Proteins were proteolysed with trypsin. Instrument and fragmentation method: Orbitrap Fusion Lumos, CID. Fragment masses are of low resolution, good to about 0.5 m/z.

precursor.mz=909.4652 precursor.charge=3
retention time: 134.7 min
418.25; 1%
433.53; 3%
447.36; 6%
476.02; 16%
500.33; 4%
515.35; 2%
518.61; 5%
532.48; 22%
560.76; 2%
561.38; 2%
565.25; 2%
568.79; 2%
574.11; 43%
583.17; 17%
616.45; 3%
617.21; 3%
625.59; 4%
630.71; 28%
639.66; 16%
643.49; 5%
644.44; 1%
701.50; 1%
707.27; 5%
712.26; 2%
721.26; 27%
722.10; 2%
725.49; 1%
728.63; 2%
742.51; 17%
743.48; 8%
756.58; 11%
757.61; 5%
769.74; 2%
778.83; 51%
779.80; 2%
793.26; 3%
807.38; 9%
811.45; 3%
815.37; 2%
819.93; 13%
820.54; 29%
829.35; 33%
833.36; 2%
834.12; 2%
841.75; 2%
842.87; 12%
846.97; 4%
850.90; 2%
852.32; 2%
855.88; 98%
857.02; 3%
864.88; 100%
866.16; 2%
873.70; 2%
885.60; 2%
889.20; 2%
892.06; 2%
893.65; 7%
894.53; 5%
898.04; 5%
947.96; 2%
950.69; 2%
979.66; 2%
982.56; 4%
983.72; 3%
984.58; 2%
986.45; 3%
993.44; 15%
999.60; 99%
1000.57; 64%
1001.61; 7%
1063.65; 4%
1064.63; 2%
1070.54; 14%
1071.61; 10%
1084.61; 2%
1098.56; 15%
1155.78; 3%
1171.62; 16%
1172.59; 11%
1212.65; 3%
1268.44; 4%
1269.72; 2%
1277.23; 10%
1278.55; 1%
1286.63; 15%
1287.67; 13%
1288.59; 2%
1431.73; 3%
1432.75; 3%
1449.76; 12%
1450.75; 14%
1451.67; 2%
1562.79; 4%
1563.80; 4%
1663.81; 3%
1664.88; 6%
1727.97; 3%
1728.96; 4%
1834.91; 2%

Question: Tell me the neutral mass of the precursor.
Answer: (m/z − 1.00728) × 3 = 2725.374 Da.

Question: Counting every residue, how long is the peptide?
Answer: Length: 22 residues.

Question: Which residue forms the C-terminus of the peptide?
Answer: R (arginine).

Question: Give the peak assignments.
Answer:
864.88	b14^2
999.60	y8
1000.57	y8 M+1
778.83	b12^2
574.11	b9-H2O^2
829.35	b13^2
630.71	b10-H2O^2
721.26	b11^2
532.48	b8^2 or y4
742.51	y6
583.17	b9^2
639.66	b10^2
476.02	b7^2
1171.62	y10
1098.56	b18^2
1286.63	y11
993.44	b16^2
1070.54	y9
1450.75	y12 M+1
1287.67	y11 M+1
1449.76	y12
1172.59	y10 M+1
756.58	b5
1071.61	y9 M+1
743.48	y6 M+1
893.65	b6
447.36	b6^2
757.61	b5 M+1
643.49	b4
1562.79	y13
982.56	y8-NH3
1063.65	b8
1563.80	y13 M+1
500.33	y8^2
1663.81	y14
1727.97	b14
983.72	y8-NH3 M+1
1432.75	y12-NH3
1431.73	y12-H2O
1064.63	b8 M+1
644.44	b4 M+1

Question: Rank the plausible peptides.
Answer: [TMT6plex]-VEANLHGLTLYDTAPC[Carbamidomethyl]PINNER
Posterior probability: 99%

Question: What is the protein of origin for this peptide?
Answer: DNA damage-regulated autophagy modulator protein 2 (DRAM2, Q6UX65), residues 237 to 258.

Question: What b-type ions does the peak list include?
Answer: b4, b5, b6, b7, b8, b9, b10, b11, b12, b13, b14, b16 and b18.